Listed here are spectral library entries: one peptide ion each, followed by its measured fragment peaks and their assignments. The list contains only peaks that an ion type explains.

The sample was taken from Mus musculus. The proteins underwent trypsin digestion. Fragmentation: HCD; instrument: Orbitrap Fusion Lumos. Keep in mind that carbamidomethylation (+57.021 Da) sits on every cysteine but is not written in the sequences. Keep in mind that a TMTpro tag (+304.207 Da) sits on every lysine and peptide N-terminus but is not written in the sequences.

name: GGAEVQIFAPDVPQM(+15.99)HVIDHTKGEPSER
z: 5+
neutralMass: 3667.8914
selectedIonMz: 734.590
m_z: [619.338, 846.466, 718.407, 213.087, 488.247, 672.865, 490.295, 728.042, 1059.059, 120.081, 727.708, 786.921, 312.156, 228.134, 904.985, 836.455, 1091.059, 730.379, 591.344, 284.125, 175.119, 101.071, 226.119, 959.551, 946.503, 419.258, 1344.724, 760.731, 674.309, 233.165, 261.160, 185.092, 831.423, 604.335, 214.155, 191.118, 690.413, 373.155, 818.471, 609.283, 219.113, 462.301, 553.811, 102.055, 978.501, 1572.829, 1106.615, 510.214, 362.236, 1459.744, 383.194, 471.220, 242.150, 1082.553, 1207.658, 828.457, 110.071, 305.215]
abundance: [100, 44, 30, 30, 18, 18, 17, 17, 16, 15, 12, 11, 9, 9, 9, 7, 7, 7, 7, 6, 6, 6, 6, 6, 5, 5, 5, 5, 5, 5, 4, 4, 4, 4, 4, 4, 4, 3, 3, 3, 3, 3, 2, 2, 2, 2, 2, 2, 2, 2, 2, 2, 2, 2, 2, 2, 1, 1]
label: ["b4", "b6", "b5", "PD internal", "y4", "y9^2", "b3", "y16^3 isotope", "y16-CH4SO^2", "imm. F", "y16^3", "y11^2", "PDV internal", "VQ internal", "y13^2", "y12^2", "y16^2", "y10^2", "a4", "APD internal", "y1", "imm. Q", "PQ internal", "b7", "y14-CH4SO^2", "b2", "y9", "y17^3", "y6", "IF-CO internal", "IF internal", "PS internal", "y19^3", "y8^2", "QI-CO internal", "FA-CO internal", "a5", "PQM(+15.99) internal", "a6", "PQM(+15.99)HV internal", "FA internal", "a3", "y7^2", "imm. E", "y14^2", "y11", "b8", "PQM(+15.99)H internal", "b1", "y10", "APDV internal", "y4-NH3", "QI internal", "y16-NH3^2", "y8", "b6-H2O", "imm. H", "tag ion"]
Conf.: 99%

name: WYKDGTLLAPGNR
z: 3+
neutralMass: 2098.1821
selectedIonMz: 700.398
m_z: [898.510, 305.215, 443.237, 175.119, 426.210, 514.274, 736.925, 601.349, 491.296, 1013.540, 804.953, 680.382, 627.358, 793.467, 136.075, 158.092, 828.984, 463.299, 740.441, 269.124, 159.091, 654.357, 881.481]
abundance: [100, 71, 59, 46, 42, 30, 29, 26, 19, 18, 18, 18, 18, 18, 17, 13, 12, 12, 10, 10, 9, 8, 8]
label: ["y9", "tag ion", "y4", "y1", "y4-NH3", "y5", "b7^2", "b4^2", "b1", "y10", "y12^2", "b6^2", "y6", "b8^2", "imm. Y", "y1-NH3", "b9^2", "a1", "y7", "PGN internal", "imm. W", "b2", "y9-NH3"]
Conf.: 90%